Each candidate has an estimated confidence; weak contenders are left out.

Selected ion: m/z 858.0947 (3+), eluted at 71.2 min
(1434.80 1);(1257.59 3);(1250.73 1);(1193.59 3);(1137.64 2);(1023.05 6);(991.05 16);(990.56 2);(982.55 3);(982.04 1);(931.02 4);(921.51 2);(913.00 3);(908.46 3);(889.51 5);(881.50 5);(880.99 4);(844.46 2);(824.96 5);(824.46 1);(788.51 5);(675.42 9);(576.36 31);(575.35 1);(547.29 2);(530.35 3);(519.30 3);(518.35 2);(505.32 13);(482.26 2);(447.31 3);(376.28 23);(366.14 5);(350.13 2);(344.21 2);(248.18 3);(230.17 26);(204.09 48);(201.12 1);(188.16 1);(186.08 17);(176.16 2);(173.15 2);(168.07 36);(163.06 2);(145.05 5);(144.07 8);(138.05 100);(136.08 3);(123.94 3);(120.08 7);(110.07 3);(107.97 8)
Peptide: [TMT6plex]-N[Glycan:HexNAc2Hex2]M[Oxidation]TLFSDLVAEK[TMT6plex] (0.90)
Elemental formula: C104[13C]8H184N18[15N]2O45S; Calculated mass: 2571.2654 Da; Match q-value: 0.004; Protein match: Collagen alpha-2(VI) chain (COL6A2, P12110); Taxon: Homo sapiens; Neutral mass: 2571.262 Da
Ion assignments:
(1434.80 1) = y11-64;(1257.59 3) = ?;(1250.73 1) = y9;(1193.59 3) = ?;(1137.64 2) = y8;(1023.05 6) = Y1^2+;(991.05 16) = ?;(990.56 2) = y7;(982.55 3) = ?;(982.04 1) = ?;(931.02 4) = ?;(921.51 2) = Y0^2+;(913.00 3) = ?;(908.46 3) = ?;(889.51 5) = ?;(881.50 5) = ?;(880.99 4) = ?;(844.46 2) = ?;(824.96 5) = ?;(824.46 1) = ?;(788.51 5) = y5;(675.42 9) = y4;(576.36 31) = y3;(575.35 1) = ?;(547.29 2) = ?;(530.35 3) = ?;(519.30 3) = ?;(518.35 2) = ?;(505.32 13) = y2;(482.26 2) = ?;(447.31 3) = ?;(376.28 23) = y1;(366.14 5) = HexHexNAc;(350.13 2) = int(FSD);(344.21 2) = b1;(248.18 3) = ?;(230.17 26) = cleaved tag;(204.09 48) = HexNAc;(201.12 1) = ?;(188.16 1) = ?;(186.08 17) = HexNAc-H2O;(176.16 2) = ?;(173.15 2) = ?;(168.07 36) = HexNAc-2H2O;(163.06 2) = ?;(145.05 5) = ?;(144.07 8) = HexNAc fragment;(138.05 100) = HexNAc fragment;(136.08 3) = ?;(123.94 3) = ?;(120.08 7) = imm F;(110.07 3) = ?;(107.97 8) = ?

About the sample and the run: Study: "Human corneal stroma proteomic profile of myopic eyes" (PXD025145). Organism: Homo sapiens. Cross-sectional case-control study comparing the corneal stroma proteome of eyes with low versus high myopia, using lenticules removed during small incision lenticule extraction surgery. Nine eyes per group were pooled into three mixtures per group, labelled with TMT and analysed together in one multiplex split into fractions; key proteins were validated by PRM. The sample: run type: fraction series; material: corneal stroma tissue (surgical lenticule); clinical group: myopia; tmt channels: low myopia (3 pools) and high myopia (3 pools); fraction: fraction 11. Proteins were subjected to digestion with trypsin. Instrument and fragmentation method: Q Exactive, HCD.